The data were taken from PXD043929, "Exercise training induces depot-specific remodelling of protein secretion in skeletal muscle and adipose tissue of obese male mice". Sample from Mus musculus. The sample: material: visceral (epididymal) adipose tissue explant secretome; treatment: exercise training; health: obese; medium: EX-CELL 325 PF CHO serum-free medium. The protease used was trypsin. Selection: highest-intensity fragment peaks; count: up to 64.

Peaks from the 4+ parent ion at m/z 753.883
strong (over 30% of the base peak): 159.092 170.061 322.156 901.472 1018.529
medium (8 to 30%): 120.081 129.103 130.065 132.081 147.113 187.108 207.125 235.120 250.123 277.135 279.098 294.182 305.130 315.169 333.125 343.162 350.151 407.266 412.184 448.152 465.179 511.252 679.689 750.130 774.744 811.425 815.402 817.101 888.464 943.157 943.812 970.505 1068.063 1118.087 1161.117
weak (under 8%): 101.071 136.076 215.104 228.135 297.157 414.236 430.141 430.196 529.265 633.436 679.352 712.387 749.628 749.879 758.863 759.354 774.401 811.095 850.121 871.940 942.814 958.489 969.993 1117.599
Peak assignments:
147.113: y1+
294.182: y2+
407.266: y3+
633.436: y5+
901.472: y16++
1018.529: y18++
679.352: y18+++
1068.063: y19++
1117.599: y20++
1161.117: y21++
817.101: y22+++
850.121: y23+++
888.464: y24+++
942.814: y25+++
350.151: b2+
465.179: b3+
129.103: y1-H2O+
322.156: a2+
749.628: parent-NH3++++
187.108: int(SV)
207.125: int(PH-CO)
215.104: int(DV)
228.135: int(VQ)
235.120: int(PH)
279.098: int(YD)
297.157: int(VQS-H2O)
315.169: int(VQS)
343.162: int(DVQ)
414.236: int(VQSV)
430.196: int(DVQS)
101.071: imm Q
120.081: imm F
136.076: imm Y
159.092: imm W
679.689: y18+++ isotope
749.879: parent-NH3++++ isotope
750.130: parent-NH3++++ 2nd isotope
Proposed sequence: WYDVQSVVPHPGSRPDSLEDDLILFK
Confidence: 0.99
Mods: none
Molecular formula: C138H206N34O42
Calculated mass: 3011.5029 Da
Cleavages seen: 13 of 25
From protein: Complement factor D (Cfd, P03953)
Protein positions: 95-120
Protein's organism: Mus musculus
Observed mass: 3011.503 Da